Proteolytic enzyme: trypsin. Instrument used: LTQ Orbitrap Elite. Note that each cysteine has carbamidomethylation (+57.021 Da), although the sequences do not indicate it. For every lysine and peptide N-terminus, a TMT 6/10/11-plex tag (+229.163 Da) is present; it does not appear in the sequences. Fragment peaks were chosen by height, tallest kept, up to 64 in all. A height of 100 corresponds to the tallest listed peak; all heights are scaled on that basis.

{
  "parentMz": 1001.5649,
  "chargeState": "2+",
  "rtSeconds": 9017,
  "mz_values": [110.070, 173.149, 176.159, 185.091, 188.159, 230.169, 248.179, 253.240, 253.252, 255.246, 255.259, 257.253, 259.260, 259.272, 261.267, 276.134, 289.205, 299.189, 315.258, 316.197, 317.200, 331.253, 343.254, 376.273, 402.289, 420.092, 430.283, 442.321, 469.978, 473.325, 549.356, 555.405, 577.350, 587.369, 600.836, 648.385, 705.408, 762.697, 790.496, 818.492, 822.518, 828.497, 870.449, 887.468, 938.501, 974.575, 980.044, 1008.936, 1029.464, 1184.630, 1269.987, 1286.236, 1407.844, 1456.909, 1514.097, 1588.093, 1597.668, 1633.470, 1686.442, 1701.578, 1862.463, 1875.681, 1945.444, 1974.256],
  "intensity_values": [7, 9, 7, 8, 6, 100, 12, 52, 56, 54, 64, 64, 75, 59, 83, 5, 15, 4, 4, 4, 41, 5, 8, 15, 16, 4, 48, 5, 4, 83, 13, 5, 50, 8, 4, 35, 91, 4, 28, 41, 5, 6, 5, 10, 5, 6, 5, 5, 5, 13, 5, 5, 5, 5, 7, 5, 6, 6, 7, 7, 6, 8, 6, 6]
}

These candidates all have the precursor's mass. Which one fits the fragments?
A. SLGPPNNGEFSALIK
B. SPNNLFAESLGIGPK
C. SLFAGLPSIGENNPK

It is C, SLFAGLPSIGENNPK.

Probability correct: 0.99
Labelled peaks: {"intact tag": 230.17, "internal FAG": 276.13, "a(1)": 289.21, "b(1)": 317.20, "y(1)": 376.27, "a(2)": 402.29, "b(2)": 430.28, "y(2)": 473.33, "a(3)": 549.36, "b(3)": 577.35, "y(3)": 587.37, "b(4)": 648.39, "b(5)": 705.41, "a(6)": 790.50, "b(6)": 818.49, "y(6)-NH3": 870.45, "y(6)": 887.47, "y(9)": 1184.63}